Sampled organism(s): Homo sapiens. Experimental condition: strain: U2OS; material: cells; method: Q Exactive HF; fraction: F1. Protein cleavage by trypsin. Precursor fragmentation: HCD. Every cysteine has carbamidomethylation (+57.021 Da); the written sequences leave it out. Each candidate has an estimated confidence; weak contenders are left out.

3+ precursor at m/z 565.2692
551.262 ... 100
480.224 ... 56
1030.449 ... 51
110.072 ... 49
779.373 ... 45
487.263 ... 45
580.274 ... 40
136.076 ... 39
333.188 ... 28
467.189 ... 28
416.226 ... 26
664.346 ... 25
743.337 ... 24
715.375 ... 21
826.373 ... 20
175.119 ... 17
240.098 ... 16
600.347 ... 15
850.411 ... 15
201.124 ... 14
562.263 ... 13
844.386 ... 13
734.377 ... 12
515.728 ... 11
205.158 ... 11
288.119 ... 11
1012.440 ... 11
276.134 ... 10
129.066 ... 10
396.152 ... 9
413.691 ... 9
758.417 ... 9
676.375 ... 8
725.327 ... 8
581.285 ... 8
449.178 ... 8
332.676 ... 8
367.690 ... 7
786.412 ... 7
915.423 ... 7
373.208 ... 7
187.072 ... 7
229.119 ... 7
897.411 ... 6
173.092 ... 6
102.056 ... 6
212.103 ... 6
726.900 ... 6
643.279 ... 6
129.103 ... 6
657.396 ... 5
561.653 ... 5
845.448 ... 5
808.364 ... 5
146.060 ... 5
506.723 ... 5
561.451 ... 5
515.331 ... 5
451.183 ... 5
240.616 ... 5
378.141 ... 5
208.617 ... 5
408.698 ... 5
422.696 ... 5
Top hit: EEHAIYTADLAM[Oxidation]GTR
ID confidence: high, 99%
Modifications: oxidation on M12
Molecular formula: C71H112N20O26S
Monoisotopic mass: 1692.7777 Da
Error: +4.7 ppm
Intensity explained: 84%
Bond coverage: 11 of 14
Protein match: TERF1-interacting nuclear factor 2 (TINF2, Q9BSI4)
Location: 307-321
Protein's organism: Homo sapiens
Interpreted peaks:
y1: 175.119
y3: 333.188
y4: 480.224
y4++: 240.616
y5: 551.262
y5++: 276.134
y6: 664.346
y6++: 332.676
y7: 779.373
y8: 850.411
b3: 396.152
b4: 467.189
b5: 580.274
b6: 743.337
b7: 844.386
b7++: 422.696
b8: 915.423
b9: 1030.449
b9++: 515.728
y4-CH4SO: 416.226
y4-CH4SO++: 208.617
y5-CH4SO: 487.263
y6-CH4SO: 600.347
y7-CH4SO: 715.375
y8-CH4SO: 786.412
b3-H2O: 378.141
b4-H2O: 449.178
b5-H2O: 562.263
b6-H2O: 725.327
b7-H2O: 826.373
b7-H2O++: 413.691
b8-H2O: 897.411
b9-H2O: 1012.440
b9-H2O++: 506.723
a1: 102.056
int. TA: 173.092
int. AD: 187.072
int. DL-CO: 201.124
int. DL: 229.119
int. TAD: 288.119
int. YTAD: 451.183
immonium H: 110.072
immonium Y: 136.076